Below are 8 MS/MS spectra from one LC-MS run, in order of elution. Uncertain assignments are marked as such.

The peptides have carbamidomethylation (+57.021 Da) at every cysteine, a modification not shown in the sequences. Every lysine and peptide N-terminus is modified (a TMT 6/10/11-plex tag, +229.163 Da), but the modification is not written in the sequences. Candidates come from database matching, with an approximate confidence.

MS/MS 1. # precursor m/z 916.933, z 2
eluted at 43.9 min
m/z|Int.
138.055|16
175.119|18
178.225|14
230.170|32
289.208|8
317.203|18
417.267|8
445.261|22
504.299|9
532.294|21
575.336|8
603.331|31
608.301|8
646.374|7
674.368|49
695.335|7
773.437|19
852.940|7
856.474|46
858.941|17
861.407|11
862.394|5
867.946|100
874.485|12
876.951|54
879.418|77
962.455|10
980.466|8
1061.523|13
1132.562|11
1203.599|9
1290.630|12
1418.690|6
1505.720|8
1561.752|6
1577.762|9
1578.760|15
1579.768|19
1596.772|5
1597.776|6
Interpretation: SQSAAVT[+79.9663]PSSSTSSAR, probability 0.95; else SQSAAVTPS[+79.9663]SSTSSAR, probability 0.05
These differ only in where the modification sits.
Formula: C67[13C]4H123N21[15N]O32P
Theoretical neutral mass: 1831.8516 Da
Bonds covered: 10 of 15
Annotation under the best match: 175.119 y1, 608.301 y6, 695.335 y7, 879.418 y9, 317.203 b1, 445.261 b2, 532.294 b3, 603.331 b4, 674.368 b5, 773.437 b6, 861.407 y9-H2O, 862.394 y9-NH3, 962.455 y10-H3PO4, 1061.523 y11-H3PO4, 1132.562 y12-H3PO4, 1203.599 y13-H3PO4, 1290.630 y14-H3PO4, 1418.690 y15-H3PO4, 856.474 b7-H3PO4, 289.208 a1, 417.267 a2, 504.299 a3, 575.336 a4, 646.374 a5, 867.946 p-H3PO4^2, 230.170 whole tag

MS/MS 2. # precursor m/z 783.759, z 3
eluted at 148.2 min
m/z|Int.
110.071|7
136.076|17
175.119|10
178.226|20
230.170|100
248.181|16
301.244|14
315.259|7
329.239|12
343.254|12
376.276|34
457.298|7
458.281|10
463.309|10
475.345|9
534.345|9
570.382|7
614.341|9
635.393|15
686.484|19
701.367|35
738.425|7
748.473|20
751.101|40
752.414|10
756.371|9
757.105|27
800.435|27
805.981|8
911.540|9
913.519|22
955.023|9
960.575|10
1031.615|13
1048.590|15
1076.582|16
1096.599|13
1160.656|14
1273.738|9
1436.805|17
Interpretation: INS[+79.9663]DDKNLYLTASK, probability 0.99
Formula: C92[13C]12H173N21[15N]3O34P
Theoretical neutral mass: 2348.2597 Da
Bonds covered: 9 of 13
Annotation: 376.276 y1, 463.309 y2, 534.345 y3, 635.393 y4, 748.473 y5, 911.540 y6, 805.981 y10^2, 343.254 b1, 457.298 b2, 955.023 y13-H3PO4^2, 756.371 b5-H3PO4, 614.341 b7-H3PO4^2, 752.414 b9-H3PO4^2, 315.259 a1, 751.101 p-H3PO4^3, 136.076 imm. Y, 230.170 whole tag
Likely co-fragmented peptide: VEAGDVIYIEANSGAVKR [z=3] - 175.119 y1, 458.281 b2, 701.367 b5, 800.435 b6, 913.519 b7, 960.575 y7, 1031.615 y8, 1076.582 b8, 1160.656 y9, 1273.738 y10, 1436.805 y11

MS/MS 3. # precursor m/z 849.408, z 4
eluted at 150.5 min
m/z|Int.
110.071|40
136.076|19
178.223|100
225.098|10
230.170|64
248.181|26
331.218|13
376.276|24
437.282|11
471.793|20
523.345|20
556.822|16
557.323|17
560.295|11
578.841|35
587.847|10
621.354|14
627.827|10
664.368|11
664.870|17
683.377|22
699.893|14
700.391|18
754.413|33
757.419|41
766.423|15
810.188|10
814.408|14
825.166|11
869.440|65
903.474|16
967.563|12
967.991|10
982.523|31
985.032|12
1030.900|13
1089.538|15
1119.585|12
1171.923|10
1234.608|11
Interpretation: TAKNS[+79.9663]VDLEDYEEQDHLDACFK, probability 0.98
Formula: C135[13C]12H228N32[15N]3O52PS
Theoretical neutral mass: 3393.6045 Da
Bonds covered: 11 of 21
Annotation: 376.276 y1, 523.345 y2, 683.377 y3, 754.413 y4, 869.440 y5, 982.523 y6, 1119.585 y7, 560.295 y7^2, 1234.608 y8, 331.218 b1, 437.282 b4^2, 627.827 b7^2, 471.793 b5-H3PO4^2, 578.841 b7-H3PO4^2, 757.419 b10-H3PO4^2, 903.474 b12-H3PO4^2, 967.991 b13-H3PO4^2, 1089.538 b15-H3PO4^2, 110.071 imm. H, 136.076 imm. Y, 230.170 whole tag

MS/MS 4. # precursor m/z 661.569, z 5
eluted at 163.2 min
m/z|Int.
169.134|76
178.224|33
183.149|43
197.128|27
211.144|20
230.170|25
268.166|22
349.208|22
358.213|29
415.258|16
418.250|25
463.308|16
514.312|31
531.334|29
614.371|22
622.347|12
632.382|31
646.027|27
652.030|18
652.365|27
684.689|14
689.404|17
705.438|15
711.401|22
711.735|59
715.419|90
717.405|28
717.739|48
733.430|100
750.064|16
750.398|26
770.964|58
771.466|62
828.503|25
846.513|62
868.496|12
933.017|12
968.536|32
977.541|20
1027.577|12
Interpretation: STLTTLPLPVAEGSS[+79.9663]PGKAEAEKPR, probability 0.75; else STLTTLPLPVAEGS[+79.9663]SPGKAEAEKPR, probability 0.15
These differ only in where the modification sits.
Annotation under the best match: 415.258 y5^2, 770.964 y10^2, 514.312 y10^3, 684.689 y15^3, 750.064 y17^3, 418.250 b2, 531.334 b3, 632.382 b4, 733.430 b5, 846.513 b6, 977.541 y15-H3PO4^2, 614.371 b4-H2O, 715.419 b5-H2O, 828.503 b6-H2O, 705.438 a5, 169.134 internal-PV-CO, 183.149 internal-LP-CO, 197.128 internal-PV, 211.144 internal-LP, 268.166 internal-PVA, 230.170 whole tag, 750.398 y17^3+i, 771.466 y10^2+i

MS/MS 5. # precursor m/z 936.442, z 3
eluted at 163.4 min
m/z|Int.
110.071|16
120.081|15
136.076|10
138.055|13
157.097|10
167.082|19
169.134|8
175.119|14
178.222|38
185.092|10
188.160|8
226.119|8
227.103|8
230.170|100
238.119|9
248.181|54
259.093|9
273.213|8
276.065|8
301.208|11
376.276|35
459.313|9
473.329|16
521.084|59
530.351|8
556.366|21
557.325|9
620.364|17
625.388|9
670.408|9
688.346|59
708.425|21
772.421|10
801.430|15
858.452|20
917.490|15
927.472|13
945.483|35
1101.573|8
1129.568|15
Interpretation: ATGNDIGSPSPSAFCDLTS[+79.9663]PM[+15.9949]K, probability 0.80; else ATGNDIGSPSPSAFCDLT[+79.9663]SPM[+15.9949]K, probability 0.10
These differ only in where the modification sits.
Annotation under the best match: 376.276 y1, 620.364 y3, 301.208 b1, 688.346 b5, 801.430 b6, 858.452 b7, 945.483 b8, 1129.568 b10, 459.313 y2-CH4SO, 556.366 y3-CH4SO, 927.472 b8-H2O, 273.213 a1, 917.490 a8, 1101.573 a10, 120.081 imm. F, 230.170 whole tag

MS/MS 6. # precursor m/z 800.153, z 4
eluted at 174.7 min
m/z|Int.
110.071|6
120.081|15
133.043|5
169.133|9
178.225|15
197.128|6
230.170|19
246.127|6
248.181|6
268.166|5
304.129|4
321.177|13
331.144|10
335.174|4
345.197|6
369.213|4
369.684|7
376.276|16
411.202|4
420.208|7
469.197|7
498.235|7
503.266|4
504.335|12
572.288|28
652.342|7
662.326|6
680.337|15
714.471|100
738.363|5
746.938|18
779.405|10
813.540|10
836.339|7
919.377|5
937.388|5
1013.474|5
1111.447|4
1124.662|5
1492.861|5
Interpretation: DSAS[+79.9663]PSTSSFCLGVPVATSSHVPIQK, probability 0.90
Formula: C130[13C]8H224N33[15N]2O47PS
Theoretical neutral mass: 3196.5881 Da
Bonds covered: 8 of 25
Annotation: 376.276 y1, 504.335 y2, 714.471 y4, 813.540 y5, 1124.662 y8, 1492.861 y12, 746.938 y12^2, 345.197 b1, 503.266 b3, 572.288 b4-H3PO4, 836.339 b6-H2O, 937.388 b7-H2O, 1111.447 b9-H2O, 169.133 internal-VP-CO, 197.128 internal-VP, 268.166 internal-PVA, 331.144 internal-CLG, 369.213 internal-PVAT, 411.202 internal-SSHV, 110.071 imm. H, 120.081 imm. F, 133.043 imm. C(cam), 230.170 whole tag

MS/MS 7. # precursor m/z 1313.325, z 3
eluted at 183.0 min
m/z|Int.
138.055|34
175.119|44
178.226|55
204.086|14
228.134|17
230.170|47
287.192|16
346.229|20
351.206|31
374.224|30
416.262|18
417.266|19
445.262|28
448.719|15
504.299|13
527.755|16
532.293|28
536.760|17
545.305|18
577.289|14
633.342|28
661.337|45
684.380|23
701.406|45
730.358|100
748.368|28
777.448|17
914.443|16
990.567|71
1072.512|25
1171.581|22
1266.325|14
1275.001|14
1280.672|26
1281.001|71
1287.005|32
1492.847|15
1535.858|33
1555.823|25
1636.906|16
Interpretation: GSASESPSAS[+79.9663]VAEATTTDVQVTPTALLQLDREQIR, probability 0.40; else GSASESPS[+79.9663]ASVAEATTTDVQVTPTALLQLDREQIR, probability 0.25; else GSASES[+79.9663]PSASVAEATTTDVQVTPTALLQLDREQIR, probability 0.15; else something else, probability 0.20
These differ only in where the modification sits.
Annotation under the best match: 175.119 y1, 416.262 y3, 545.305 y4, 701.406 y5, 351.206 y5^2, 990.567 y17^2, 287.192 b1, 374.224 b2, 445.262 b3, 532.293 b4, 661.337 b5, 748.368 b6, 684.380 y5-NH3, 1535.858 y13-NH3, 1636.906 y14-NH3, 730.358 b6-H2O, 914.443 b8-H2O, 1072.512 b10-H3PO4, 1171.581 b11-H3PO4, 346.229 a2, 417.266 a3, 504.299 a4, 633.342 a5, 1280.672 p-H3PO4^3, 228.134 internal-VQ, 230.170 whole tag, 1281.001 p-H3PO4^3+i

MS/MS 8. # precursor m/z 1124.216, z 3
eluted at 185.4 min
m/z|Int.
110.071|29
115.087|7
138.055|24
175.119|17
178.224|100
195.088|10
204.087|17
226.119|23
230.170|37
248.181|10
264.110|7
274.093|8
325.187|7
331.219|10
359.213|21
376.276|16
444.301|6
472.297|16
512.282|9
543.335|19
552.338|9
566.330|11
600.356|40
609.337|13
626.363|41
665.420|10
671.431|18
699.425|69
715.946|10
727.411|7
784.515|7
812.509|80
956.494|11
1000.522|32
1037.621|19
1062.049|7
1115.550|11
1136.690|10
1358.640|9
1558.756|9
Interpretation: ELAGVLPQVHGS[+79.9663]WESLNEDWSTPPASVR, probability 0.90; else ELAGVLPQVHGSWES[+79.9663]LNEDWSTPPASVR, probability 0.10
These differ only in where the modification sits.
Formula: C144[13C]4H226N38[15N]O49P
Theoretical neutral mass: 3369.6234 Da
Bonds covered: 15 of 27
Annotation under the best match: 175.119 y1, 626.363 y6, 727.411 y7, 1000.522 y9, 1115.550 y10, 1358.640 y12, 1558.756 y14, 359.213 b1, 472.297 b2, 543.335 b3, 600.356 b4, 699.425 b5, 812.509 b6, 1037.621 b8, 1136.690 b9, 512.282 y5-NH3, 609.337 y6-NH3, 331.219 a1, 444.301 a2, 671.431 a5, 784.515 a6, 195.088 internal-HG, 226.119 internal-PQ, 325.187 internal-PQV, 110.071 imm. H, 230.170 whole tag

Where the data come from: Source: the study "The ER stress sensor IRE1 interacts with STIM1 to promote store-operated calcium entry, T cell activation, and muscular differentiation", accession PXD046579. The sample was sourced from Mus musculus. Phosphoproteomic comparison of IRE1 knockout mouse embryonic fibroblasts with knockout cells re-expressing HA-tagged IRE1, grown in 25 mM glucose medium. Biological replicates of both genotypes were TMT-labelled, pooled and analysed in a single multiplexed run after phosphopeptide enrichment. The sample: strain: mouse embryonic fibroblasts; material: cells; medium: 25 mM glucose medium; extract: Fe-NTA phosphopeptide enrichment; mixed genotypes: IRE1 knockout and IRE1 knockout with IRE1-HA re-expression. The peptides result from digestion with trypsin. MS2 spectra: HCD, acquired on Orbitrap Fusion Lumos.